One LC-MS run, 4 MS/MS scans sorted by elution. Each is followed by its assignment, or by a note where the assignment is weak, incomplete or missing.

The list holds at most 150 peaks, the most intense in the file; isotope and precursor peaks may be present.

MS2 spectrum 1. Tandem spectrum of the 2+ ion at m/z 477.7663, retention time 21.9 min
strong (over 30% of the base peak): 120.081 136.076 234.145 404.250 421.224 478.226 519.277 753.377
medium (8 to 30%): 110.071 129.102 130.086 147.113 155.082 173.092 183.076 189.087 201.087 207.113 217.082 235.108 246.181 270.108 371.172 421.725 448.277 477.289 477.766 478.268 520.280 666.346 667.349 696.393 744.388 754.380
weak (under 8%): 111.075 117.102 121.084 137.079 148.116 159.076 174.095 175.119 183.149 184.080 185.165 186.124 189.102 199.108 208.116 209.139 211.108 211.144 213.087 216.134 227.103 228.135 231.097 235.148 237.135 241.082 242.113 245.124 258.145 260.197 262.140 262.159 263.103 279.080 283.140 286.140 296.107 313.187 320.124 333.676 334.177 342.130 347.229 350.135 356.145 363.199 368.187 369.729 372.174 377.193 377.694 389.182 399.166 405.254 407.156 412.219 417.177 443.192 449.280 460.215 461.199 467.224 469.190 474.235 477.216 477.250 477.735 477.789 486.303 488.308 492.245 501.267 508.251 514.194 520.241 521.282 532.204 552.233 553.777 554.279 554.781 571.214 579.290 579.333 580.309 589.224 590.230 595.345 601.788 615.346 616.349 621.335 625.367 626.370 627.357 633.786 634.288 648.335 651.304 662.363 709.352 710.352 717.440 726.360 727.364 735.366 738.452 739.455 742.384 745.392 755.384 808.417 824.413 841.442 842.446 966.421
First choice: SELHLEVK [75%]
Measured neutral mass: 953.518 Da
Assigned peaks: 110.07: Imm-H, 129.10: y1-18, 130.09: y1-17, 147.11: y1, 148.12: y1 isotope, 189.09: a2, 217.08: b2, 246.18: y2, 313.19: y5^2+, 369.73: y6^2+, 467.22: b4, 477.77: precursor^2+, 478.27: precursor^2+ isotope, 488.31: y4, 580.31: b5, 625.37: y5, 626.37: y5 isotope, 709.35: b6, 710.35: b6 isotope, 738.45: y6, 739.46: y6 isotope, 808.42: b7

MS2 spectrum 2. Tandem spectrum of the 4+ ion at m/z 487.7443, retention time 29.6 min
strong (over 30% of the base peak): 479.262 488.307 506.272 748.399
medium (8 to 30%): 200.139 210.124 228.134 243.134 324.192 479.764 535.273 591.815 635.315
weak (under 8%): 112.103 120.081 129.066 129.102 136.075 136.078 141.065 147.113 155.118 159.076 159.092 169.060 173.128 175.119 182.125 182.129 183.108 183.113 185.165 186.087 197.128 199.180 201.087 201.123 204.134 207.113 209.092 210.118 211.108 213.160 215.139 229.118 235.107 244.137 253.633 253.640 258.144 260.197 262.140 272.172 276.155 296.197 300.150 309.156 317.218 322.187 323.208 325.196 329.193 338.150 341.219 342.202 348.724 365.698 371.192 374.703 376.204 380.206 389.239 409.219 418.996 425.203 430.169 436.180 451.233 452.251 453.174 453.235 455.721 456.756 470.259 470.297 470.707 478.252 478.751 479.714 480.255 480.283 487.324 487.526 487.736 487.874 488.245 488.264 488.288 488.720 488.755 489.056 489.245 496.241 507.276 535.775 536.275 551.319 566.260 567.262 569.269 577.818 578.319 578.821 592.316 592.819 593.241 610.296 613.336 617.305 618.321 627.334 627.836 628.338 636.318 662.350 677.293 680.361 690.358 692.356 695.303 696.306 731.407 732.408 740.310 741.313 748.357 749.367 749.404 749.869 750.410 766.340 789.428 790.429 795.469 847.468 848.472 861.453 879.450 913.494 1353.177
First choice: ARVEVERDNLAEDIM(diox)R [40%]
Measured neutral mass: 1946.948 Da
Assigned peaks: 175.12: y1, 338.15: y2, 451.23: y3, 478.25: b8^2+, 478.75: b8^2+ isotope, 535.27: b9^2+, 535.78: b9^2+ isotope, 536.28: b9^2+ 2nd isotope, 566.26: y4, 567.26: y4 isotope, 591.82: b10^2+, 592.32: b10^2+ isotope, 592.82: b10^2+ 2nd isotope, 627.33: b11^2+, 627.84: b11^2+ isotope, 628.34: b11^2+ 2nd isotope, 677.29: y5-18, 695.30: y5, 696.31: y5 isotope, 766.34: y6

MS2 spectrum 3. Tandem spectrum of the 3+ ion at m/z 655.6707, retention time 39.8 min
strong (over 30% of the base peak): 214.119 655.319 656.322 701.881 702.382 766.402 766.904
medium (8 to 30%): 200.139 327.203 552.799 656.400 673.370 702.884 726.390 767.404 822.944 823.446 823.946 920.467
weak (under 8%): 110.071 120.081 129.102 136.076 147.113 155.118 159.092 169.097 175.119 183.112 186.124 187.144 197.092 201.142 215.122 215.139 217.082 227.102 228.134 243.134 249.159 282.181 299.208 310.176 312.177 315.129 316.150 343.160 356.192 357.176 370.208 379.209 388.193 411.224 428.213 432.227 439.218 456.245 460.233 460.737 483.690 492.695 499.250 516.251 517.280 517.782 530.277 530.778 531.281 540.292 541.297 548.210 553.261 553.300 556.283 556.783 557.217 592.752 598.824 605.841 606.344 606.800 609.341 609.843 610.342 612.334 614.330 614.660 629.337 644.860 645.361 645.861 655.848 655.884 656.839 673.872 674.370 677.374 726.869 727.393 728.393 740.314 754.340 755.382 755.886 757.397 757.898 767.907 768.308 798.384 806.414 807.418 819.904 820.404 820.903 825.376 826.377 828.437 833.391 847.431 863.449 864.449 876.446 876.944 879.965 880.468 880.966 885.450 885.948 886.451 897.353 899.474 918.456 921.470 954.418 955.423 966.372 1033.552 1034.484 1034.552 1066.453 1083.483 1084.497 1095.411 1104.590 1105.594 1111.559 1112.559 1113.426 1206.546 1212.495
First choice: VNIEGGAIALGHP(ox)LGASGC(cam)R [35%]
Measured neutral mass: 1963.990 Da
Assigned peaks: 110.07: Imm-H, 175.12: y1, 186.12: a2, 197.09: b2-17, 214.12: b2, 215.12: b2 isotope, 299.21: a3, 310.18: b3-17, 315.13: int. EGGA, 327.20: b3, 357.18: int. NIE, 379.21: int. ALGH, 439.22: b4-17, 456.25: b4, 499.25: int. P(ox)LGASG, 553.26: b6-17, 614.33: b13-18^2+, 726.87: y15^2+, 755.38: y16^2+, 755.89: y16^2+ isotope, 819.90: y17^2+, 820.40: y17^2+ isotope, 820.90: y17^2+ 2nd isotope, 833.39: y8, 876.45: y18^2+, 876.94: y18^2+ isotope

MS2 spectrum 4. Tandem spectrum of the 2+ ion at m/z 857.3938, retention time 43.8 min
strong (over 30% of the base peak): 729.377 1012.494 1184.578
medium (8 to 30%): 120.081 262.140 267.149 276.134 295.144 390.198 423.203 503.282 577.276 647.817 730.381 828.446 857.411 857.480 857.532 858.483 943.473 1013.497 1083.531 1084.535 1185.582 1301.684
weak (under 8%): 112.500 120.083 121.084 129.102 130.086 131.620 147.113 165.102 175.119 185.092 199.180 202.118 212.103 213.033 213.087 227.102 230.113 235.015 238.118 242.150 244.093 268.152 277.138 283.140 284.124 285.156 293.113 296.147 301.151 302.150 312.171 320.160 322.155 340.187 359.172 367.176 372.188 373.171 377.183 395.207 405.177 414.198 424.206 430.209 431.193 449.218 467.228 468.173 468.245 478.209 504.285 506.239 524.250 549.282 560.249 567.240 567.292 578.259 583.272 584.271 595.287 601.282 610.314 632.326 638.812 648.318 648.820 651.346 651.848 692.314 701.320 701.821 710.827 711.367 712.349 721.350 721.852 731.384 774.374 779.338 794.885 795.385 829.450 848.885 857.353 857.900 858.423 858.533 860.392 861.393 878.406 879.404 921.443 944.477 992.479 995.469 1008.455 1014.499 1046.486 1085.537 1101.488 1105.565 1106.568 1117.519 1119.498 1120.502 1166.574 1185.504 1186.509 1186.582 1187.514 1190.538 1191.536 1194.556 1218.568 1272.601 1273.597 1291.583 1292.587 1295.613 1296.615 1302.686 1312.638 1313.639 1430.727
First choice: unidentified
Measured neutral mass: 1712.773 Da

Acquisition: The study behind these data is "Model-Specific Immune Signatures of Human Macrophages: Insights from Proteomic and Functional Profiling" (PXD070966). Species of origin: Homo sapiens. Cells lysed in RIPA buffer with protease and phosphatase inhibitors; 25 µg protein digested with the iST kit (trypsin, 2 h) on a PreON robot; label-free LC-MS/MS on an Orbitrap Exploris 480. The sample: material: PBMC-derived macrophages; treatment: untreated; time: 48 h; medium: RPMI-1640 with 5% human serum and M-CSF. Protease used: trypsin. Setup: Orbitrap Exploris 480, HCD.